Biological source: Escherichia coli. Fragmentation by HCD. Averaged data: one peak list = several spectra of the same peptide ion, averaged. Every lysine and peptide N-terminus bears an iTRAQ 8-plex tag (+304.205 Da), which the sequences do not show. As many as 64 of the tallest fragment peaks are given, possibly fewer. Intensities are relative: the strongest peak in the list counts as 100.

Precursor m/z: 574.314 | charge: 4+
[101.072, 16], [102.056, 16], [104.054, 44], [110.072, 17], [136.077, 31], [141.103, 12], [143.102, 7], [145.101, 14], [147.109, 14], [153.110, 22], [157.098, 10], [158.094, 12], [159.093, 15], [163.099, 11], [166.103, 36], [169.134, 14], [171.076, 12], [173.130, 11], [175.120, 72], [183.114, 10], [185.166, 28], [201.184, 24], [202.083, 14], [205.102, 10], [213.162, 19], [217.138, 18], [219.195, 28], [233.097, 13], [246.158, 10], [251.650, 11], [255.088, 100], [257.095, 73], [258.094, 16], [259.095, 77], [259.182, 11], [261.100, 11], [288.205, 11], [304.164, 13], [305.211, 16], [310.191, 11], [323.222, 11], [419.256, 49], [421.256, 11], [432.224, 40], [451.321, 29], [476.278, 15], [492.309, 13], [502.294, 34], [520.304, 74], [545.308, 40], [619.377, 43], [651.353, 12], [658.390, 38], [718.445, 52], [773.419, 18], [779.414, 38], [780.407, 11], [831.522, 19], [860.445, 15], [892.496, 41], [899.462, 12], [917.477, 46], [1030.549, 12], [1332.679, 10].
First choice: NTVVIMTSNLGSDLIQER [99%]
PTMs: only the fixed ones | Chemical formula: C90[13C]7H168N27[15N]O33S | Calculated mass: 2293.2255 Da | Explained intensity: 50% | Bond coverage: 15 of 17 | Protein: Chaperone protein ClpB (clpB, P63284) | Residues: 711-728 | Species: Escherichia coli
Annotated peaks:
y1 175.120
y2 304.164
y3 432.224
y4 545.308
y5 658.390
y6 773.419
y7 860.445
y8 917.477
y9 1030.549
y12 1332.679
b1 419.256
b2 520.304
b3 619.377
b4 718.445
b5 831.522
y1-NH3 158.094
y8-H2O 899.462
y14-NH3(2+) 780.407
b2-H2O 502.294
a2 492.309
internal VI-CO 185.166
internal SN 202.083
internal MT-CO 205.102
internal VI 213.162
internal MT 233.097
immonium Q 101.072
immonium E 102.056
immonium M 104.054
intact tag 305.211